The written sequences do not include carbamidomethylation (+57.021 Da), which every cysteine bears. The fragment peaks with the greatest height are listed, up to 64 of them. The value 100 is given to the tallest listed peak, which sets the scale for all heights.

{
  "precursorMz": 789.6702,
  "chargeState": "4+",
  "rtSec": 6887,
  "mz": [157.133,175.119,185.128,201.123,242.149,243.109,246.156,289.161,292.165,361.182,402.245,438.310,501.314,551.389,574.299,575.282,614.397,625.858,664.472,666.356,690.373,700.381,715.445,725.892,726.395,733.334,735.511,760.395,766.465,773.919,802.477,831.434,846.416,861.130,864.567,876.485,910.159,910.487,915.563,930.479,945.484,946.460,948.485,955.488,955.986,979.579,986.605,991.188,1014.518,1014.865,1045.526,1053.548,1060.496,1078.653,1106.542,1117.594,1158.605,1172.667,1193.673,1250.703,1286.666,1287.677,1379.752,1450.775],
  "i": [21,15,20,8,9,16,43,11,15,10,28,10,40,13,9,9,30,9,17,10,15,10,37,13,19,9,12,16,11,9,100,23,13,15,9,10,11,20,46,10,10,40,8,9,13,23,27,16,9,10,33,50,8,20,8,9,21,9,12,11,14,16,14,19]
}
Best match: LANQFAIYKPVTDFFLQLVDAGKVDDAR with an M+1 precursor [0.90]
Modified residues: none | Monoisotopic mass: 3153.6499 Da | Explained intensity: 38% | Measured neutral mass: 3154.652 Da (M+1 peak)
Annotation:
- a2, 157.133
- y1, 175.119
- b2, 185.128
- y2, 246.156
- y3, 361.182
- b5, 574.299
- y5, 575.282
- y13++, 700.381
- y7, 760.395
- y14++, 773.919
- y8, 831.434
- y23+++, 861.130
- y24+++, 910.159
- y24+++ isotope, 910.487
- y9, 946.460
- y17++, 955.488
- y17++ isotope, 955.986
- y27+++, 1014.518
- y10, 1045.526
- y19++, 1053.548
- y20++, 1117.594
- y11, 1158.605
- y12, 1286.666
- y12 isotope, 1287.677

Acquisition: Species: Homo sapiens. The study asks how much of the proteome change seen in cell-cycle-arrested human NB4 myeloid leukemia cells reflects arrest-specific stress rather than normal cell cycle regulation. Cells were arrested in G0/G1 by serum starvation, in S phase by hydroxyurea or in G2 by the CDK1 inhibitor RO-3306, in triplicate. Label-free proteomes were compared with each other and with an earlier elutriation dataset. Recorded for this sample: strain: NB4; material: cells; medium: RPMI-1640; method: label-free nanoLC-MS/MS, Q Exactive, Top10 HCD. Enzyme used for proteolysis: trypsin. Precursor fragmentation: HCD.